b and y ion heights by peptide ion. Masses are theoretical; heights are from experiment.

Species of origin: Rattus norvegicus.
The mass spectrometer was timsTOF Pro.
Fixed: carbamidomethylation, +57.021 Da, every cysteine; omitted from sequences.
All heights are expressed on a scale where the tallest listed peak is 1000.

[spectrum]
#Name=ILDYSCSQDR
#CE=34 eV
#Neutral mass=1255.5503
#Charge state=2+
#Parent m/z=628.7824
peak | MZ | relative abundance | label
1 | 227.18 | 308 | b2
2 | 290.15 | 509 | y2
3 | 342.20 | 384 | b3
4 | 418.20 | 648 | y3
5 | 505.24 | 541 | y4
6 | 505.27 | 302 | b4
7 | 665.27 | 553 | y5
8 | 752.30 | 560 | y6
9 | 752.33 | 296 | b6
10 | 915.36 | 509 | y7
11 | 1030.39 | 1000 | y8
12 | 1143.47 | 660 | y9

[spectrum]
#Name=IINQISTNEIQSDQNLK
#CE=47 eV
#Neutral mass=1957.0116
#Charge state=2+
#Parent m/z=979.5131
peak | MZ | relative abundance | label
1 | 341.22 | 477 | b3
2 | 469.28 | 477 | b4
3 | 502.30 | 1000 | y4
4 | 582.36 | 670 | b5
5 | 617.33 | 431 | y5
6 | 669.39 | 385 | b6
7 | 704.36 | 404 | y6
8 | 770.44 | 578 | b7
9 | 832.42 | 550 | y7
10 | 945.50 | 789 | y8
11 | 1013.53 | 385 | b9
12 | 1074.54 | 202 | y9
13 | 1188.59 | 358 | y10
14 | 1289.63 | 339 | y11
15 | 1376.67 | 486 | y12

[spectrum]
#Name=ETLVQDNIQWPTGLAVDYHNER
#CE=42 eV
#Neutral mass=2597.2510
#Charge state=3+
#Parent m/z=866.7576
peak | MZ | relative abundance | label
1 | 344.18 | 144 | b3
2 | 443.25 | 308 | b4
3 | 466.71 | 794 | y7^2+
4 | 502.23 | 356 | y8^2+
5 | 555.26 | 582 | y4
6 | 571.31 | 123 | b5
7 | 686.34 | 1000 | b6
8 | 686.34 | 575 | y12^2+
9 | 718.33 | 349 | y5
10 | 779.38 | 630 | y13^2+
11 | 800.38 | 363 | b7
12 | 833.35 | 431 | y6
13 | 843.41 | 274 | y14^2+
14 | 899.95 | 438 | y15^2+
15 | 913.46 | 445 | b8
16 | 932.42 | 404 | y7
17 | 1003.46 | 294 | y8
18 | 1014.48 | 445 | y17^2+
19 | 1041.52 | 68 | b9
20 | 1078.51 | 377 | y18^2+
21 | 1128.05 | 507 | y19^2+
22 | 1173.56 | 75 | y10
23 | 1371.67 | 336 | y12